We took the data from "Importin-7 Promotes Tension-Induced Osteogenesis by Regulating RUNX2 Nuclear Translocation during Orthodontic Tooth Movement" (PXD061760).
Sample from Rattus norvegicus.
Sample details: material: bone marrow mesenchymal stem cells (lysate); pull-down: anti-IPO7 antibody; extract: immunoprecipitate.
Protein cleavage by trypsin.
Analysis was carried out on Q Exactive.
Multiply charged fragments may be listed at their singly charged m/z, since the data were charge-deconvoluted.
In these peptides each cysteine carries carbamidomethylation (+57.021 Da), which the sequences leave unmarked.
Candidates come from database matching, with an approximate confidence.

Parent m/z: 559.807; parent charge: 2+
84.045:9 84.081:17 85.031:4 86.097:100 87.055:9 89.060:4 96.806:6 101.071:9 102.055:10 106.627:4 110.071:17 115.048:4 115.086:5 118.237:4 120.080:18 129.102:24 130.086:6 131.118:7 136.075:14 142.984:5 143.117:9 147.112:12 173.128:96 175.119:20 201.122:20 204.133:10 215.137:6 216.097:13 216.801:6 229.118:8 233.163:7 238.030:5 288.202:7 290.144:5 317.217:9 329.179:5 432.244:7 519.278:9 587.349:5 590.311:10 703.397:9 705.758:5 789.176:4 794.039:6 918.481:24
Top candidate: SISGALASDLGK
Certainty: confident, 99%
Could also be: nothing close
Explained intensity: 64%
Bond coverage: 8 of 11
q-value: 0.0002
Protein match: Aldehyde dehydrogenase, dimeric NADP-preferring (Aldh3a1, P11883)
Protein positions: 43-54
Measured neutral mass: 1117.599 Da
What each peak is: imm(K-NH3) = 84.081; imm(L/I) = 86.097; y1-H2O = 129.102; y1-NH3 = 130.086; y1 = 147.112; a2 = 173.128; b2 = 201.122; y2 = 204.133; internal-SGA = 216.097; internal-DL = 229.118; y3 = 317.217; internal-ISGA = 329.179; y4 = 432.244; y5 = 519.278; y6 = 590.311; y7 = 703.397; y10 = 918.481